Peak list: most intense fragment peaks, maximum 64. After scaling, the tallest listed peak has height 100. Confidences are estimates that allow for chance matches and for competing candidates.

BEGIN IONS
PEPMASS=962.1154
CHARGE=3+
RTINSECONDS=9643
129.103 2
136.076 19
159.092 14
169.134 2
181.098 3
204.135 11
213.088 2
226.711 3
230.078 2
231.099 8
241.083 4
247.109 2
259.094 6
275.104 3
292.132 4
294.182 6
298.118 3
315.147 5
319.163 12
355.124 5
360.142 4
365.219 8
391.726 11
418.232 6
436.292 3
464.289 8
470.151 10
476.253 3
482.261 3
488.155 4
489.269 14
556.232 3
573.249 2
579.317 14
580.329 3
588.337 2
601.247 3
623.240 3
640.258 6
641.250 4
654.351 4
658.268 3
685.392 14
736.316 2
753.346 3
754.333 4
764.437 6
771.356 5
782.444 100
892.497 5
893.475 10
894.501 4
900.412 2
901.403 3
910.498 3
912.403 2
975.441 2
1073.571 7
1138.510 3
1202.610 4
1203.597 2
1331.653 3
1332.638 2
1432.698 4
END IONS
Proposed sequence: EENDLGLFGYWQTEEYQPPVAVDGK, 99%
Modified residues: none
Theoretical neutral mass: 2883.3239 Da
Precursor error: +0.2 ppm
Bond coverage: 18 of 24
Protein: DNA repair protein complementing XP-C cells (XPC, Q01831)
Residues: 726-750
Measured neutral mass: 2883.324 Da
Order not shown by the fragments: N3-L5, F8-G9, W11-Q12, G24-K25
Fragment annotation: 204.135 y(2), 319.163 y(3), 418.232 y(4), 489.269 y(5), 588.337 y(6), 685.392 y(7), 782.444 y(8), 391.726 y(8)^2+, 910.498 y(9), 1073.571 y(10), 1202.610 y(11), 1331.653 y(12), 1432.698 y(13), 259.094 b(2), 601.247 b(5), 658.268 b(6), 771.356 b(7), 975.441 b(9), 1138.510 b(10), 129.103 y(1)-H2O, 764.437 y(8)-H2O, 892.497 y(9)-H2O, 893.475 y(9)-NH3, 241.083 b(2)-H2O, 355.124 b(3)-H2O, 470.151 b(4)-H2O, 640.258 b(6)-H2O, 641.250 b(6)-NH3, 753.346 b(7)-H2O, 754.333 b(7)-NH3, 900.412 b(8)-H2O, 901.403 b(8)-NH3, 231.099 a(2), 230.078 int. ND, 292.132 int. YQ, 294.182 int. PPV, 315.147 int. WQ, 360.142 int. TEE, 365.219 int. PPVA, 464.289 int. PPVAV, 482.261 int. PVAVD, 579.317 int. PPVAVD, 136.076 imm(Y), 159.092 imm(W)

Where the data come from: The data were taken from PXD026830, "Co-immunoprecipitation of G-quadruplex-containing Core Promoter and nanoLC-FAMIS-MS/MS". In terms of species, the sample is from Homo sapiens. Sample details: strain: HEK293T; material: nuclear extract; extract: pull-down with biotinylated G4-containing core promoter DNA; treatment: vehicle (DMSO). Protease for the digest: trypsin. The mass spectrometer used was Orbitrap Exploris 480, with HCD as the fragmentation method.